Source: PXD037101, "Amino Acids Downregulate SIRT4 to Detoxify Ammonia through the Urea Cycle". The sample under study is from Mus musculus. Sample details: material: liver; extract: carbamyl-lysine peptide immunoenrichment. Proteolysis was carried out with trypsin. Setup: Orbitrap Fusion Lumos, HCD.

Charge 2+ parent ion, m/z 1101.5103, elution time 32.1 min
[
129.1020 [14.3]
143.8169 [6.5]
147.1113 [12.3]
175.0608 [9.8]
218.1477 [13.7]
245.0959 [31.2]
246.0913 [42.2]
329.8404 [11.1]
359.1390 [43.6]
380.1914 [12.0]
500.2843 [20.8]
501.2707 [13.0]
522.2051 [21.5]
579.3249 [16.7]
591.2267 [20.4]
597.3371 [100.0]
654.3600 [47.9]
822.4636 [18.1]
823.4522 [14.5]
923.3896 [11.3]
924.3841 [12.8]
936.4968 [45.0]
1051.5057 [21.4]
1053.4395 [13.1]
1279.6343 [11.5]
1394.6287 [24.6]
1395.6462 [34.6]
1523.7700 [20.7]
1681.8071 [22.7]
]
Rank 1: (+42.01)-AMNYSAKDEVDGGPAGPPGGAAK (0.99)
Modified residues: acetylation on the N-terminus; Elemental formula: C93H144N26O34S; Precursor error: +0.1 ppm; Protein match: Cell cycle control protein 50A (Tmem30a, Q8VEK0); Location: 2-24; Observed mass: 2201.006 Da; Stretches of unproven order: A1-M2, S5-K7, E9-V10, G12-A15, P18-A21
Peak annotations: 597.34 -> y7 | 654.36 -> y8 | 936.50 -> y12 | 359.14 -> b3 | 246.09 -> internal-MN | 245.10 -> b2 | 1394.63 -> y16 | 522.21 -> b4 | 1051.51 -> y13 | 500.28 -> y6 | 591.23 -> b5-H2O | 129.10 -> y1-H2O | 218.15 -> y2 | 147.11 -> y1 | 380.19 -> internal-PPGGA | 1279.63 -> y15 | 923.39 -> b8